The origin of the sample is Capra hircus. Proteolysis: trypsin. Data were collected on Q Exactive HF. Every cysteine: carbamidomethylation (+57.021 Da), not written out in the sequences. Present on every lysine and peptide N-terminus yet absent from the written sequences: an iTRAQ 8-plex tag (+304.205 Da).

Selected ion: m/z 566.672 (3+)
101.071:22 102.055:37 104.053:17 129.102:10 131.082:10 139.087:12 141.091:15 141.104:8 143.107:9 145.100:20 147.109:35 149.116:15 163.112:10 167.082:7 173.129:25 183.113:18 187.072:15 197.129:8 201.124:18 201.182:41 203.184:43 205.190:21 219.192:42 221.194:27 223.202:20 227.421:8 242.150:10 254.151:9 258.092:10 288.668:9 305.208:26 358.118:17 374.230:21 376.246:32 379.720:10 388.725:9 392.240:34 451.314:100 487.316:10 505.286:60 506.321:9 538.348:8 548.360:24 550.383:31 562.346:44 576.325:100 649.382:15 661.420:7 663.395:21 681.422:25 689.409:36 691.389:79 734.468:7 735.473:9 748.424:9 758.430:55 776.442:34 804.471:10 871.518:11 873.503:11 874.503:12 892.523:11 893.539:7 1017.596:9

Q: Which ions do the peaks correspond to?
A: 451.314 y1+; 550.383 y2+; 681.422 y3+; 376.246 b1+; 505.286 b2+; 576.325 b3+; 689.409 b4+; 776.442 b5+; 758.430 b5-H2O+; 871.518 b6-H2O+; 101.071 immonium Q; 102.055 immonium E; 104.053 immonium M; 305.208 tag ion

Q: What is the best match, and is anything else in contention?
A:
1) AEAISLQMVK 99%